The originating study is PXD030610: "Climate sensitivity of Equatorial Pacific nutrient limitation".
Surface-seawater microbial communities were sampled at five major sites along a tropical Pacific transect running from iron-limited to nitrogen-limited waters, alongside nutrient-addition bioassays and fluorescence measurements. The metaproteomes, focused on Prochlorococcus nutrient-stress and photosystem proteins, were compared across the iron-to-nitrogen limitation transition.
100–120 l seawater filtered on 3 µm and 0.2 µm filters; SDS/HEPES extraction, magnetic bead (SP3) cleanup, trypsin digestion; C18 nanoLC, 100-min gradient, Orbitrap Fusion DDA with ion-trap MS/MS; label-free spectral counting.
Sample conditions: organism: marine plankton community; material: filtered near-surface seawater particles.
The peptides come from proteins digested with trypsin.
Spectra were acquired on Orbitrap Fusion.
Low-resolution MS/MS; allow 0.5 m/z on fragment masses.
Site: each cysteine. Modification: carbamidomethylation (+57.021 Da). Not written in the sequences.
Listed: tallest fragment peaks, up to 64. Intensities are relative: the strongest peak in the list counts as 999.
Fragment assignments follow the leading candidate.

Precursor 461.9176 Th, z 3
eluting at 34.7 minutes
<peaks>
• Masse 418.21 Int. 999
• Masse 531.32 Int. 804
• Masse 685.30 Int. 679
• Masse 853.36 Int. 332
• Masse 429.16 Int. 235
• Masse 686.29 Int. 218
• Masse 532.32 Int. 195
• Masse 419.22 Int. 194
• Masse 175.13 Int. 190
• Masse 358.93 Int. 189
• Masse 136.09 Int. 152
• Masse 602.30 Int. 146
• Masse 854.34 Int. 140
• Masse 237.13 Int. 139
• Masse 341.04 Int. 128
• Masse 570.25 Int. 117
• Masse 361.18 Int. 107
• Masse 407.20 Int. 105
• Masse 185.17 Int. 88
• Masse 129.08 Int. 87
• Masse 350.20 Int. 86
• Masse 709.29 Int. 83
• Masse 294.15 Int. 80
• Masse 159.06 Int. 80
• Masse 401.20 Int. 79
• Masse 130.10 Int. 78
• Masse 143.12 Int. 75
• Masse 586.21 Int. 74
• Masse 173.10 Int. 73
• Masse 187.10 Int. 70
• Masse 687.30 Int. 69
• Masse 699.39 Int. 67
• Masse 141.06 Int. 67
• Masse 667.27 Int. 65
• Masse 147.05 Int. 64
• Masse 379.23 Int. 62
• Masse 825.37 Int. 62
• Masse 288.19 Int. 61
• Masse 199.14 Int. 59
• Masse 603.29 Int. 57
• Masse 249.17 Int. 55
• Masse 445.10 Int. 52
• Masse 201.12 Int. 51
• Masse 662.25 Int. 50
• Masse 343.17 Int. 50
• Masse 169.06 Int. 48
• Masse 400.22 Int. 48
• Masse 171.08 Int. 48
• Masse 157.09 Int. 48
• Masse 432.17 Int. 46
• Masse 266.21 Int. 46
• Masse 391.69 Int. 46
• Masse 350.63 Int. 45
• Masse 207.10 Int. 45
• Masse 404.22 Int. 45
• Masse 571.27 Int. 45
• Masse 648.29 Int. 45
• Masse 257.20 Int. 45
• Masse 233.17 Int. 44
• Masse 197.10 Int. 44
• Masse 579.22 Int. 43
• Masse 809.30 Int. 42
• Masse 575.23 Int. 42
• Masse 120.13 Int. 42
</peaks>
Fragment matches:
mz,ion
418.21,y4
531.32,y5
685.30,b6
853.36,b8
429.16,y12^3
686.29,b6 isotope
532.32,y5 isotope
419.22,y4 isotope
175.13,y1
136.09,imm Y
602.30,y6
854.34,b8 isotope
237.13,b2
570.25,b5
361.18,y3
407.20,b4
350.20,y7^2
294.15,b3
401.20,y4-NH3
699.39,y7
667.27,b6-H2O
603.29,y6 isotope
400.22,y4-H2O
157.09,y1-H2O
391.69,b7^2
571.27,b5 isotope
Candidates, best first:
1. VHGIYDPAIGSVR - 99%
Mods: none
Chemical formula: C62H98N18O18
Calculated mass: 1382.7306 Da
Cleavages seen: 11 of 12
Observed mass: 1382.731 Da